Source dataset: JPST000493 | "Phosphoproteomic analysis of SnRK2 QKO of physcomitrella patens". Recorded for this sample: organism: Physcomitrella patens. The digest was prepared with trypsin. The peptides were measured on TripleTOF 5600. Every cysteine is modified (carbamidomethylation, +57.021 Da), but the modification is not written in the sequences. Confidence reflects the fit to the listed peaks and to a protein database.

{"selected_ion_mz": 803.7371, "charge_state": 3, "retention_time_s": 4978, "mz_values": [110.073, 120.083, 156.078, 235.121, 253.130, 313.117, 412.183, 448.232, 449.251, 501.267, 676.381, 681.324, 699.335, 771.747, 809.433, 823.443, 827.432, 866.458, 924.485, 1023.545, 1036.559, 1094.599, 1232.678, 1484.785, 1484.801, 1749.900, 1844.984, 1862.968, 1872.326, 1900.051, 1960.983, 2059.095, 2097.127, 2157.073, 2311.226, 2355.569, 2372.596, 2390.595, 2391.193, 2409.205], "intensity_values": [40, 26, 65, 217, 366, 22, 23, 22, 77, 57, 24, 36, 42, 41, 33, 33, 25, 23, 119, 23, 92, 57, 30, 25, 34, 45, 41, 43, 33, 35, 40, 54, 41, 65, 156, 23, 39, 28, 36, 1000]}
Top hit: VDS[Phospho]QSSLKPVGHGITFNLPVPH
How sure: more likely than not, 70%
Other contenders: VDSQSS[Phospho]LKPVGHGITFNLPVPH (less likely, 15%); VDSQS[Phospho]SLKPVGHGITFNLPVPH (less likely, 15%)
Too few site-determining ions to place the modification firmly.
Precursor neutral mass: 2408.189 Da
Assignments (first sequence):
2409.205 precursor
253.130 y2
235.121 y2-H2O
924.485 y8
449.251 y4
156.078 y1
2157.073 b20
1094.599 y10
2059.095 b20-H3PO4
1749.900 b17-H3PO4
1862.968 b18-H3PO4
699.335 b7-H3PO4
2097.127 y20-H3PO4
110.073 imm. H
1960.983 b18
1900.051 y18
1484.801 y14
823.443 y7
120.083 imm. F
827.432 b8-H3PO4
676.381 y6
1023.545 b10-H3PO4
412.183 b4-H3PO4
448.232 int PVGHG